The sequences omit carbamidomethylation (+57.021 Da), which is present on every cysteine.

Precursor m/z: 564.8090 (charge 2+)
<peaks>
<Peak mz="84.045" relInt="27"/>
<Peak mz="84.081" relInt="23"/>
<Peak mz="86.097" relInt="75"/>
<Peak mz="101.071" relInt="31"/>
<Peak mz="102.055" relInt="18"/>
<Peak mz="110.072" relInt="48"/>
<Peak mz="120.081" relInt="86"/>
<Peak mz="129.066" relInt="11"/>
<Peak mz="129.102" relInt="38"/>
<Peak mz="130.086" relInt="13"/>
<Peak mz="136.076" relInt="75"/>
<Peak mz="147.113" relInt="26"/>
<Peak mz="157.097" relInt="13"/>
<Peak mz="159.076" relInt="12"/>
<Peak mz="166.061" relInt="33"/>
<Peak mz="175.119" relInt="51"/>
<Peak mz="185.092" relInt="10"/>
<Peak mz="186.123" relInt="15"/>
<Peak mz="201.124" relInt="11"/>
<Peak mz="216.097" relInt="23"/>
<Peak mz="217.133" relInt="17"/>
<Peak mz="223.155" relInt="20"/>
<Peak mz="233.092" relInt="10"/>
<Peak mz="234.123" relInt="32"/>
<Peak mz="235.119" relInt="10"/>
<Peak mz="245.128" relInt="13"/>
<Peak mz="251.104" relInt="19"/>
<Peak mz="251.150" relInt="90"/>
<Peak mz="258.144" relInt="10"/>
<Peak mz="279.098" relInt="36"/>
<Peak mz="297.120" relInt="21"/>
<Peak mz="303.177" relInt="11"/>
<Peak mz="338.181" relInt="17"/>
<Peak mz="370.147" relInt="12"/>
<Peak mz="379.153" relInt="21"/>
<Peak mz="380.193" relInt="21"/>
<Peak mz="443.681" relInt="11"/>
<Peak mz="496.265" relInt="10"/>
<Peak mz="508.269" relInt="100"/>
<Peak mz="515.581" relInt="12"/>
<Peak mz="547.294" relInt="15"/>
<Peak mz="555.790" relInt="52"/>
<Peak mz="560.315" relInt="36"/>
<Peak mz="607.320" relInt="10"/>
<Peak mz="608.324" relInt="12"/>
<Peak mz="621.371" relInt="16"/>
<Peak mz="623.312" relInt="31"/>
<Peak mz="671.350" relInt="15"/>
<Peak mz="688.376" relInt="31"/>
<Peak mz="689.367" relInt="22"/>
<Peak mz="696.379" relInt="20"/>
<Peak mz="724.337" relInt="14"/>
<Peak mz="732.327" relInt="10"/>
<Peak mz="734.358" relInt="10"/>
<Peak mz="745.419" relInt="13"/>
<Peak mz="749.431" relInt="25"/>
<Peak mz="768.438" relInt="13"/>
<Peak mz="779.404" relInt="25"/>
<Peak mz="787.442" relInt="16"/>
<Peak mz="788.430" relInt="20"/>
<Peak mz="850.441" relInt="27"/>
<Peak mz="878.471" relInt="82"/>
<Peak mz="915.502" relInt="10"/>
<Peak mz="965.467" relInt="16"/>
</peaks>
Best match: LHEQGLIYR
ID confidence: 99%
Elemental formula: C51H81N15O14
Calculated monoisotopic mass: 1127.6087 Da
Matched intensity: 42%
Bonds covered: 6 of 8
Marked peaks:
| m/z | ion |
|---|---|
| 84.045 | E-H2O immonium |
| 86.097 | L/I immonium |
| 101.071 | Q immonium |
| 102.055 | E immonium |
| 110.072 | H immonium |
| 136.076 | Y immonium |
| 175.119 | y1 |
| 223.155 | a2 |
| 251.150 | b2 |
| 338.181 | y2 |
| 380.193 | b3 |
| 508.269 | y8++ |
| 621.371 | y5 |
| 749.431 | y6 |
| 878.471 | y7 |

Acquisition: The sample: organism: Synechococcus; treatment: cyanophage infection. The digesting enzyme was trypsin. The fragmentation method was HCD, and the measurements were made on Q Exactive.